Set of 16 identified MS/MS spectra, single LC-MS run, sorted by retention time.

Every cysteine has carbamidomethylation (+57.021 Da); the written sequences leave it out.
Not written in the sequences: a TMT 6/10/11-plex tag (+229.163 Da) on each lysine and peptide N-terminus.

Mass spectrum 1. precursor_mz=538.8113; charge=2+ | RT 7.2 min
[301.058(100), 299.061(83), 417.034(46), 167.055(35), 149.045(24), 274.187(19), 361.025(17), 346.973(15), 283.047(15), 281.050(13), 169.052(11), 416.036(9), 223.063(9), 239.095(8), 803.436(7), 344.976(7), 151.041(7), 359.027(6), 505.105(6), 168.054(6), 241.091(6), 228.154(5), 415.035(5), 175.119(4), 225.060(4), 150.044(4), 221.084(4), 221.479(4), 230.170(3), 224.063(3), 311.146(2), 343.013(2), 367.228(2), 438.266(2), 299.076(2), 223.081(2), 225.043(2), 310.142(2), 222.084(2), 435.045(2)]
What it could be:
1) HAHLDVR - 90%
Molecular formula: C44[13C]4H78N15[15N]O12
Theoretical neutral mass: 1075.6090 Da
Precursor error: -0.9 ppm
Bonds covered: 4 of 6
Ions assigned:
175.119,y1
274.187,y2
367.228,b1
438.266,b2
803.436,b5
230.170,whole tag

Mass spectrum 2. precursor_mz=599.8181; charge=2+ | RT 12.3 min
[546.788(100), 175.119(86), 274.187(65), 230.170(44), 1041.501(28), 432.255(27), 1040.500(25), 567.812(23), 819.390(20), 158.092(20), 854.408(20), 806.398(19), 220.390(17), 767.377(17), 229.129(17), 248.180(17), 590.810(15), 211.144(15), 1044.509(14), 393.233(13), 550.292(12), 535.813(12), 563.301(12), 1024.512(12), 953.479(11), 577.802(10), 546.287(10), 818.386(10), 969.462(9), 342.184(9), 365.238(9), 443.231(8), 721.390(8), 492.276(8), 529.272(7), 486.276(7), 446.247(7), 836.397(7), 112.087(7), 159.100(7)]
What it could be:
1) YSGTESVAR - 99%
Molecular formula: C48[13C]4H84N13[15N]O18
Theoretical neutral mass: 1197.6193 Da
Precursor error: +2.0 ppm
Bonds covered: 5 of 8
Ions assigned:
175.119,y1
432.255,y4
806.398,y8
393.233,b1
767.377,b5
854.408,b6
953.479,b7
1024.512,b8
158.092,y1-NH3
229.129,y2-NH3
836.397,b6-H2O
365.238,a1
590.810,precursor-H2O++
112.087,immonium R-NH3
230.170,whole tag

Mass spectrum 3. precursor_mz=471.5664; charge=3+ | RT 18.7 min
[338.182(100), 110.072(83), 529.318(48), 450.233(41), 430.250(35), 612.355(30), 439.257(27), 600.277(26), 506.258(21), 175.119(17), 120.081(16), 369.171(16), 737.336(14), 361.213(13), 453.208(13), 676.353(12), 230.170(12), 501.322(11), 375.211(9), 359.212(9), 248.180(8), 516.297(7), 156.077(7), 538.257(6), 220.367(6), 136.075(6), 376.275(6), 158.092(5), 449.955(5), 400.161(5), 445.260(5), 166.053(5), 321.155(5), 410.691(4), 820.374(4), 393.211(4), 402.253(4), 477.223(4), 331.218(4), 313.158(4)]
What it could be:
1) EAVM[Oxidation]HFDYR - 99%
Molecular formula: C60[13C]4H94N15[15N]O18S
Theoretical neutral mass: 1411.6757 Da
Precursor error: +1.2 ppm
Bonds covered: 8 of 8
Ions assigned:
175.119,y1
338.182,y2
453.208,y3
600.277,y4
737.336,y5
369.171,y5++
359.212,b1
430.250,b2
529.318,b3
676.353,b4
538.257,b7++
158.092,y1-NH3
321.155,y2-NH3
820.374,y6-CH4SO
612.355,b4-CH4SO
331.218,a1
402.253,a2
501.322,a3
450.233,precursor-CH4SO+++
400.161,internal HFD
110.072,immonium H
120.081,immonium F
136.075,immonium Y
230.170,whole tag

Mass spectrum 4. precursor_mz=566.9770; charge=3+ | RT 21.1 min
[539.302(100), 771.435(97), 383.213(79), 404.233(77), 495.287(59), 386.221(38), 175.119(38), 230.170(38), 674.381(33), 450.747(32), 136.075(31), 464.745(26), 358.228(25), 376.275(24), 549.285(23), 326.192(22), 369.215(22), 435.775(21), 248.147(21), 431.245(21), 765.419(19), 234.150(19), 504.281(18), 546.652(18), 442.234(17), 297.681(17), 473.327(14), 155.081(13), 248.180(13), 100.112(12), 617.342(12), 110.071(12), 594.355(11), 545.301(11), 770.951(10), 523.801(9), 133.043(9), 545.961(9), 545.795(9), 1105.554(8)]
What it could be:
1) QHVGNYPGITVER - 99%
Molecular formula: C72[13C]4H120N21[15N]O22
Theoretical neutral mass: 1697.9052 Da
Precursor error: +2.3 ppm
Bonds covered: 9 of 12
Ions assigned:
175.119,y1
504.281,y4
674.381,y6
771.435,y7
386.221,y7++
1105.554,y10
358.228,b1
495.287,b2
248.147,b2++
594.355,b3
297.681,b3++
326.192,b4++
765.419,b5
383.213,b5++
464.745,b6++
155.081,internal PG
369.215,internal PGIT
110.071,immonium H
136.075,immonium Y
230.170,whole tag

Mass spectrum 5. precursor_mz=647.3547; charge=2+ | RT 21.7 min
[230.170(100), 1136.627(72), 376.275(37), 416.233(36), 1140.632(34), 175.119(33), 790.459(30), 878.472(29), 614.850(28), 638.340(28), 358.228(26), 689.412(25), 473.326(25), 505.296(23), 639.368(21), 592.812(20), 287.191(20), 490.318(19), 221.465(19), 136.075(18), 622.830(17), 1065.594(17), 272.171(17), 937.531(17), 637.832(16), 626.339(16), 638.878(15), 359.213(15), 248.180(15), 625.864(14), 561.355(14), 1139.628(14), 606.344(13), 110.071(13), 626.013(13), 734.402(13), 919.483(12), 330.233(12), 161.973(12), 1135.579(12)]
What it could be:
1) GEPVSVTGYR - 90%
Molecular formula: C54[13C]4H93N14[15N]O18
Theoretical neutral mass: 1292.6928 Da
Precursor error: +1.6 ppm
Bonds covered: 3 of 9
Ions assigned:
175.119,y1
878.472,y8
287.191,b1
416.233,b2
638.340,precursor-H2O++
136.075,immonium Y
230.170,whole tag
Probably mixed in: GAFTGAANK [z=2] - b2 358.228, y1 376.275, y2 490.318, b3 505.296, y3 561.355, b4 606.344, y5 689.412, b6 734.402, y6 790.459, b8 919.483, y7 937.531

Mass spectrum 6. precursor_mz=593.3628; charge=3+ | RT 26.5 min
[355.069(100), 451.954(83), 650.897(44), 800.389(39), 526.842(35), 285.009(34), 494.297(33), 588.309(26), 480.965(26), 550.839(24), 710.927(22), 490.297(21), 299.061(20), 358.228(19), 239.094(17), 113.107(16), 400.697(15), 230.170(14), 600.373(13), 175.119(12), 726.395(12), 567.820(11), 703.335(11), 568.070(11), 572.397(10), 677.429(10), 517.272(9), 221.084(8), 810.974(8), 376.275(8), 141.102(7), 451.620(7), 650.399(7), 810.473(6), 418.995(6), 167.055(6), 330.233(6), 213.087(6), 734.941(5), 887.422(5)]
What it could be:
1) QPVGDNPLRPVK - 90%
Molecular formula: C74[13C]8H138N20[15N]2O21
Theoretical neutral mass: 1777.0616 Da
Precursor error: +2.8 ppm
Bonds covered: 4 of 11
Ions assigned:
376.275,y1
572.397,y3
526.842,y7++
710.927,y11++
358.228,b1
726.395,b5
330.233,a1
230.170,whole tag

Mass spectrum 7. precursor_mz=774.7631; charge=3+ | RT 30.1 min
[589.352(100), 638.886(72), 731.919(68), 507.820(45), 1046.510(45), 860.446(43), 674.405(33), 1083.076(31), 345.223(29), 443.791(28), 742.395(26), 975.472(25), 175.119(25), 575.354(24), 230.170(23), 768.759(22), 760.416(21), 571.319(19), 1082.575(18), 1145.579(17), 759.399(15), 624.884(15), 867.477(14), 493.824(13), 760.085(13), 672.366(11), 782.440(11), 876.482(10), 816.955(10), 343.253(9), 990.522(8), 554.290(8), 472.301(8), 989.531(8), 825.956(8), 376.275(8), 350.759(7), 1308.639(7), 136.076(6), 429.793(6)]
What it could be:
1) LKGEGAYVADTSTPEGLR - 99%
Molecular formula: C96[13C]8H170N24[15N]2O33
Theoretical neutral mass: 2321.2633 Da
Precursor error: +1.8 ppm
Bonds covered: 14 of 17
Ions assigned:
175.119,y1
345.223,y3
571.319,y5
672.366,y6
759.399,y7
860.446,y8
975.472,y9
1046.510,y10
1145.579,y11
1308.639,y12
990.522,y17++
343.253,b1
350.759,b2++
443.791,b4++
472.301,b5++
507.820,b6++
589.352,b7++
638.886,b8++
674.405,b9++
731.919,b10++
782.440,b11++
825.956,b12++
876.482,b13++
989.531,b15++
554.290,y5-NH3
816.955,b12-H2O++
867.477,b13-H2O++
768.759,precursor-H2O+++
136.076,immonium Y
230.170,whole tag

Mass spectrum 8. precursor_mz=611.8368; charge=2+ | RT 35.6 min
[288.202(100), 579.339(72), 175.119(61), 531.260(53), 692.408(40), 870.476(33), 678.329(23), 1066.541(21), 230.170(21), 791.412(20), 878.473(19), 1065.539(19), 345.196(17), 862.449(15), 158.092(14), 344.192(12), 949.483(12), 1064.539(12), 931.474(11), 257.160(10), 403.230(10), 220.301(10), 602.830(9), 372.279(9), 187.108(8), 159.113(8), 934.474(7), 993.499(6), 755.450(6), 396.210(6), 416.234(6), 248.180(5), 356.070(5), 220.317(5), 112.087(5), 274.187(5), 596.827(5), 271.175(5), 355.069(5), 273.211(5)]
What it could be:
1) DADFLASVR - 99%
Molecular formula: C51[13C]4H88N13[15N]O17
Theoretical neutral mass: 1221.6556 Da
Precursor error: +2.8 ppm
Bonds covered: 8 of 8
Ions assigned:
175.119,y1
274.187,y2
692.408,y6
878.473,y8
345.196,b1
416.234,b2
531.260,b3
678.329,b4
791.412,b5
862.449,b6
949.483,b7
158.092,y1-NH3
257.160,y2-NH3
344.192,y3-NH3
931.474,b7-H2O
602.830,precursor-H2O++
159.113,internal SV-CO
187.108,internal SV
112.087,immonium R-NH3
230.170,whole tag

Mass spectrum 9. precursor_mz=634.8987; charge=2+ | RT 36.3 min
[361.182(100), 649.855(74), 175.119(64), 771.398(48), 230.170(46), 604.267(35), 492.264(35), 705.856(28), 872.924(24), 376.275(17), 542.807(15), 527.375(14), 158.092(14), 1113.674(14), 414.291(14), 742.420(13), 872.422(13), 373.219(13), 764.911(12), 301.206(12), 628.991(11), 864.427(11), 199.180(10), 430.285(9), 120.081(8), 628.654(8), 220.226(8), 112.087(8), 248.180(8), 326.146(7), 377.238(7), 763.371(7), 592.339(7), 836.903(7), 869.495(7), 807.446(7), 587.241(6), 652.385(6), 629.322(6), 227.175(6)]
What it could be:
1) ALGVHWK - 85%
Molecular formula: C55[13C]8H99N13[15N]2O12
Theoretical neutral mass: 1267.7807 Da
Precursor error: +1.7 ppm
Bonds covered: 3 of 6
Ions assigned:
376.275,y1
301.206,b1
414.291,b2
230.170,whole tag

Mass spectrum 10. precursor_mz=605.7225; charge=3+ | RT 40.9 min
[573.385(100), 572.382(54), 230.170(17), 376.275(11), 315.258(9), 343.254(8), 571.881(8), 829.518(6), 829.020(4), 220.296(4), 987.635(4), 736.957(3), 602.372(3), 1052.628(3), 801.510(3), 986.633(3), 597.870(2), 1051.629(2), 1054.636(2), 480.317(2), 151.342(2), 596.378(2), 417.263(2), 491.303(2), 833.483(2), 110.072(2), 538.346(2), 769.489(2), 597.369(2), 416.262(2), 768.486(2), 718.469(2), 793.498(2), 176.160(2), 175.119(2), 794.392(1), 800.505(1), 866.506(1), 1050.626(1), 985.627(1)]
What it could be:
1) ISALLEKPEK - 90%
Molecular formula: C75[13C]12H150N15[15N]3O22
Theoretical neutral mass: 1814.1486 Da
Precursor error: -1.6 ppm
Bonds covered: 4 of 9
Ions assigned:
376.275,y1
602.372,y3
480.317,y4++
736.957,y9++
343.254,b1
315.258,a1
230.170,whole tag

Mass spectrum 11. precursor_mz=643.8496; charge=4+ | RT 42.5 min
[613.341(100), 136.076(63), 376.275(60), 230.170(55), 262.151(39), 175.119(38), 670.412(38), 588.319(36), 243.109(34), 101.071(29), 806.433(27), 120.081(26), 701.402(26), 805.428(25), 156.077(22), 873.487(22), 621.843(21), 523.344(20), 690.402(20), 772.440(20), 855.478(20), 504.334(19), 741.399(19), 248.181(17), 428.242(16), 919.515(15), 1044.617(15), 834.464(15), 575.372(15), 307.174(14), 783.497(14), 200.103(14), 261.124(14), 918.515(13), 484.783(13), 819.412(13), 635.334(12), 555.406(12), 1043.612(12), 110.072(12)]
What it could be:
1) QTEIATLQAQLNQYQPQVNR - 90%
Molecular formula: C108[13C]4H183N32[15N]O36
Theoretical neutral mass: 2571.3608 Da
Precursor error: +3.3 ppm
Bonds covered: 7 of 19
Ions assigned:
175.119,y1
613.341,y5
307.174,y5++
741.399,y6
588.319,b3
701.402,b4
772.440,b5
873.487,b6
855.478,b6-H2O
101.071,immonium Q
136.076,immonium Y
230.170,whole tag

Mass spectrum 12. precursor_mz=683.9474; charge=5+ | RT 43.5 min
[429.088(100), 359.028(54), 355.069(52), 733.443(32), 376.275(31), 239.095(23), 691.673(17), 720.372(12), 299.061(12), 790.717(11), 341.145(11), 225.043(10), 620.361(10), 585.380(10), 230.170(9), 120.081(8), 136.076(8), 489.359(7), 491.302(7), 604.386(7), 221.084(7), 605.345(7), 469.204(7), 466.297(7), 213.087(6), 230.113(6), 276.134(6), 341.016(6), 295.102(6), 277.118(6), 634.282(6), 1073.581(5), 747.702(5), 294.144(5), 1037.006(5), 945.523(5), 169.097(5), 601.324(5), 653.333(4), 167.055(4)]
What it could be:
1) DGRPLDYLGHYNPMVDPAEINVDNDK - 90%
Molecular formula: C144[13C]8H233N37[15N]2O48S
Theoretical neutral mass: 3414.6920 Da
Precursor error: +2.5 ppm
Bonds covered: 8 of 25
Ions assigned:
376.275,y1
491.302,y2
605.345,y3
720.372,y4
653.333,b15+++
1037.006,b16++
691.673,b16+++
747.702,b18+++
790.717,b19+++
136.076,immonium Y
230.170,whole tag

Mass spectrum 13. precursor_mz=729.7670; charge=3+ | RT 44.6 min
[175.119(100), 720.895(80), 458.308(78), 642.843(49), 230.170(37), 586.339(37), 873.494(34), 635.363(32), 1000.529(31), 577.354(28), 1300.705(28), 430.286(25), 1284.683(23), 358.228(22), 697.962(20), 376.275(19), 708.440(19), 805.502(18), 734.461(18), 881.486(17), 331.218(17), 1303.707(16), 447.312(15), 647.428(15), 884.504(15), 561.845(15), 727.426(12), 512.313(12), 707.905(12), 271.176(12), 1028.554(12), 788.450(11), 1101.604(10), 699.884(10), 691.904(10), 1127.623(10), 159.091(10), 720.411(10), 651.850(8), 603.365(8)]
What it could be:
1) RLPGLEQVM[Oxidation]IASSLAK - 99%
Molecular formula: C91[13C]8H173N23[15N]2O27S
Theoretical neutral mass: 2186.2863 Da
Precursor error: -3.2 ppm
Bonds covered: 8 of 15
Ions assigned:
376.275,y1
447.312,y2
647.428,y4
734.461,y5
805.502,y6
512.313,b7++
561.845,b8++
635.363,b9++
691.904,b10++
727.426,b11++
430.286,y2-NH3
708.440,precursor-CH4SO+++
230.170,whole tag
Probably mixed in: QLDGLQWTLR [z=2] - y1 175.119, b3 586.339, y7 873.494, b6 884.504, y9 1101.604

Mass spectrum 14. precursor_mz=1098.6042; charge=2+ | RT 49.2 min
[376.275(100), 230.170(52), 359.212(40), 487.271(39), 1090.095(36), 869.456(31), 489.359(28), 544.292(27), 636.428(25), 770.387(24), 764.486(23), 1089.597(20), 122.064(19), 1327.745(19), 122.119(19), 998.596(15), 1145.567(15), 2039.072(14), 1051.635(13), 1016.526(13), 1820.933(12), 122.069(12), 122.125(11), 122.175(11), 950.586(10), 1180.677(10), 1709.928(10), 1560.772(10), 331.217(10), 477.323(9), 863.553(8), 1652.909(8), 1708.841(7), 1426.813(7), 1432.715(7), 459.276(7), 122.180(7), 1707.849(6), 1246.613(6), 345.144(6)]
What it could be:
1) EQGPEVFETSVQFIK - 99%
Molecular formula: C95[13C]8H160N20[15N]2O30
Theoretical neutral mass: 2195.1880 Da
Precursor error: +2.7 ppm
Bonds covered: 13 of 14
Ions assigned:
376.275,y1
489.359,y2
636.428,y3
764.486,y4
863.553,y5
950.586,y6
1051.635,y7
1180.677,y8
1327.745,y9
1426.813,y10
1652.909,y12
1709.928,y13
359.212,b1
487.271,b2
544.292,b3
770.387,b5
869.456,b6
1016.526,b7
1145.567,b8
1246.613,b9
1432.715,b11
1560.772,b12
1707.849,b13
1820.933,b14
331.217,a1
459.276,a2
1089.597,precursor-H2O++
1090.095,precursor-NH3++
230.170,whole tag
1708.841,b13 isotope

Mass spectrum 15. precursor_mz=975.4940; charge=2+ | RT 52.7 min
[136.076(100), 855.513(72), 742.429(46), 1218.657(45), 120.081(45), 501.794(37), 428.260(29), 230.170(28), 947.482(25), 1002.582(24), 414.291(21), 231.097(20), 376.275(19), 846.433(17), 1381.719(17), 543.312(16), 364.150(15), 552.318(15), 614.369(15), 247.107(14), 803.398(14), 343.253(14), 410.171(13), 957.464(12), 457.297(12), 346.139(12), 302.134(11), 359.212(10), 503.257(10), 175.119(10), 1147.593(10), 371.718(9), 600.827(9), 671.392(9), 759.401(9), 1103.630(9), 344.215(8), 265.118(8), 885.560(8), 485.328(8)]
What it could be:
1) ESELDLMLTWPSGSR - 90%
Molecular formula: C82[13C]4H137N20[15N]O28S
Theoretical neutral mass: 1948.9767 Da
Precursor error: -1.7 ppm
Bonds covered: 4 of 14
Ions assigned:
175.119,y1
503.257,y5
1147.593,y10
359.212,b1
803.398,b5
230.170,whole tag

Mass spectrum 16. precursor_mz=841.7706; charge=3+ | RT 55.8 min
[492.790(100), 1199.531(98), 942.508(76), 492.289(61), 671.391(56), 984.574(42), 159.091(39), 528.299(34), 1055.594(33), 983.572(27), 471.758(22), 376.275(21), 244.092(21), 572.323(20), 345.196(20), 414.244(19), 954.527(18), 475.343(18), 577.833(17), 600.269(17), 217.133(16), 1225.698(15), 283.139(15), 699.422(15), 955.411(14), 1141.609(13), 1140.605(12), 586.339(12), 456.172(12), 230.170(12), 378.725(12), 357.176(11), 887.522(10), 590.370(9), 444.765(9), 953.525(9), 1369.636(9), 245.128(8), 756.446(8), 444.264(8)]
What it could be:
1) LGGELGADLVAVPFSGESESFGR - 90%
Molecular formula: C109[13C]4H176N27[15N]O37
Theoretical neutral mass: 2522.2856 Da
Precursor error: +1.7 ppm
Bonds covered: 9 of 22
Ions assigned:
955.411,y9
1199.531,y11
600.269,y11++
1369.636,y13
586.339,b4
699.422,b5
756.446,b6
942.508,b8
1055.594,b9
1225.698,b11
244.092,internal GGE
357.176,internal GGEL
230.170,whole tag

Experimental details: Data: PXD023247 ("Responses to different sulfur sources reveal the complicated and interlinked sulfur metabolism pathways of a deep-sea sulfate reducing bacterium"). The sample originates from Oceanidesulfovibrio marinus. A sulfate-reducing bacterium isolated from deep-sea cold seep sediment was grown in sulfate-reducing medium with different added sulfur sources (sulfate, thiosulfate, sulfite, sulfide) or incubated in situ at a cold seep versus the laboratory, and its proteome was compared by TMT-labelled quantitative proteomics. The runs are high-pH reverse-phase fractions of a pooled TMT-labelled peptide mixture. Sample conditions: run type: fraction series; strain: CS1; material: cells. Digested with trypsin. Instrument: Q Exactive Plus, HCD.